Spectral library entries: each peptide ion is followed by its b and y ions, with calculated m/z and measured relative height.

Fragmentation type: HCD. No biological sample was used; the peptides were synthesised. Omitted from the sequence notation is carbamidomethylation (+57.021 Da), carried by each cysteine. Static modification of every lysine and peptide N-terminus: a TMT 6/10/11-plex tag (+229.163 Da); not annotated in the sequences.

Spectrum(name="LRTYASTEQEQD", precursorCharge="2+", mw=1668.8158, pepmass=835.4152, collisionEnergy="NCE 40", masses=np.array([134.045, 262.103, 343.254, 391.146, 461.271, 499.355, 511.795, 576.317, 640.346, 704.867, 763.466, 768.896, 834.503, 921.536, 1022.583, 1151.626, 1279.684, 1408.727]), heights=np.array([13, 16, 9, 3, 12, 10, 27, 100, 87, 42, 7, 6, 4, 9, 11, 46, 9, 7]), annotation=["y1", "y2", "b1", "y3", "b6++", "b2", "b7++", "b8++", "b9++", "b10++", "b4", "b11++", "b5", "b6", "b7", "b8", "b9", "b10"])

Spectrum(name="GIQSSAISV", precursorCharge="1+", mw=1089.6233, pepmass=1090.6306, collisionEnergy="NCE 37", masses=np.array([205.118, 287.192, 400.276, 528.334, 615.366, 702.398, 773.435, 886.520, 973.552]), heights=np.array([3, 84, 89, 91, 58, 100, 88, 23, 8]), annotation=["y2", "b1", "b2", "b3", "b4", "b5", "b6", "b7", "b8"])

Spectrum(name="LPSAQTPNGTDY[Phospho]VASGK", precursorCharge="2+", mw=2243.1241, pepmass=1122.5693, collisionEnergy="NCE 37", masses=np.array([343.254, 376.276, 433.297, 440.307, 520.329, 527.339, 591.366, 598.376, 690.435, 726.435, 827.482, 933.464, 1038.578, 1048.491, 1149.539, 1206.561, 1311.674, 1417.656]), heights=np.array([100, 21, 28, 5, 29, 12, 30, 13, 9, 24, 20, 10, 3, 3, 3, 4, 2, 8]), annotation=["b1", "y1", "y2", "b2", "y3", "b3", "y4", "b4", "y5", "b5", "b6", "y6", "b8", "y7", "y8", "y9", "b11", "y11"])

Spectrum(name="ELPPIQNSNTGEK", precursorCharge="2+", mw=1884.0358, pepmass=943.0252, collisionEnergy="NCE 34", masses=np.array([359.213, 376.276, 472.297, 505.318, 562.340, 569.350, 658.854, 663.387, 707.380, 777.430, 779.486, 864.462, 978.505, 1106.564, 1219.648, 1316.701, 1413.754]), heights=np.array([100, 45, 44, 5, 14, 10, 2, 9, 10, 7, 3, 10, 10, 7, 2, 6, 9]), annotation=["b1", "y1", "b2", "y2", "y3", "b3", "y10++", "y4", "y11++", "y5", "b5", "y6", "y7", "y8", "y9", "y10", "y11"])

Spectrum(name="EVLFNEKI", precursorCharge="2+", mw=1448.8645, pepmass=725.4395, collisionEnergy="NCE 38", masses=np.array([132.102, 359.213, 458.281, 489.360, 571.365, 618.402, 659.892, 718.434, 732.445, 832.477, 879.514, 961.519, 992.598, 1091.666]), heights=np.array([1, 100, 71, 46, 58, 25, 40, 35, 26, 17, 38, 22, 30, 21]), annotation=["y1", "b1", "b2", "y2", "b3", "y3", "b7++", "b4", "y4", "b5", "y5", "b6", "y6", "y7"])

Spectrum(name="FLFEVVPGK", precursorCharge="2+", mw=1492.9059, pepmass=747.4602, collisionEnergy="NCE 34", masses=np.array([376.276, 377.239, 433.297, 490.323, 530.350, 629.418, 637.391, 728.487, 766.434, 857.529, 865.502, 964.570, 1004.598, 1117.682, 1118.645]), heights=np.array([11, 26, 4, 25, 100, 23, 15, 12, 30, 11, 30, 37, 11, 6, 4]), annotation=["y1", "b1", "y2", "b2", "y3", "y4", "b3", "y5", "b4", "y6", "b5", "b6", "y7", "y8", "b8"])

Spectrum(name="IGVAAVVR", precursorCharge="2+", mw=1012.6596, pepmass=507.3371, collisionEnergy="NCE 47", masses=np.array([175.119, 258.169, 274.187, 343.254, 373.256, 400.276, 444.293, 499.344, 515.330, 570.381, 641.418, 671.420, 740.487]), heights=np.array([100, 3, 10, 23, 4, 25, 5, 36, 6, 71, 59, 18, 8]), annotation=["y1", "y5++", "y2", "b1", "y3", "b2", "y4", "b3", "y5", "b4", "b5", "y7", "b6"])

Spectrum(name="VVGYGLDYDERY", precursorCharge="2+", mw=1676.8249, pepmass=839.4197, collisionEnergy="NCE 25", masses=np.array([329.239, 338.182, 428.307, 467.225, 485.328, 582.252, 648.392, 705.413, 745.315, 748.883, 860.342, 933.524, 1030.448, 1096.588, 1193.511, 1211.615, 1250.532, 1340.657, 1349.601]), heights=np.array([30, 12, 20, 100, 6, 2, 8, 4, 34, 16, 2, 27, 4, 2, 1, 30, 4, 3, 7]), annotation=["b1", "y2", "b2", "y3", "b3", "y4", "b4", "b5", "y5", "b11++", "y6", "b7", "y8", "b8", "y9", "b9", "y10", "b10", "y11"])

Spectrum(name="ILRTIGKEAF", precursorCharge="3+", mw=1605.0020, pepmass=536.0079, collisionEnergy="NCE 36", masses=np.array([166.086, 237.123, 306.723, 343.254, 357.247, 442.300, 456.338, 575.843, 632.385, 685.450, 713.487, 723.424, 780.445, 826.571, 883.593, 893.529, 994.577]), heights=np.array([36, 11, 32, 54, 11, 7, 31, 6, 37, 7, 6, 15, 100, 4, 13, 31, 24]), annotation=["y1", "y2", "b3++", "b1", "b4++", "b6++", "b2", "y8++", "y9++", "b8++", "b4", "y4", "y5", "b5", "b6", "y6", "y7"])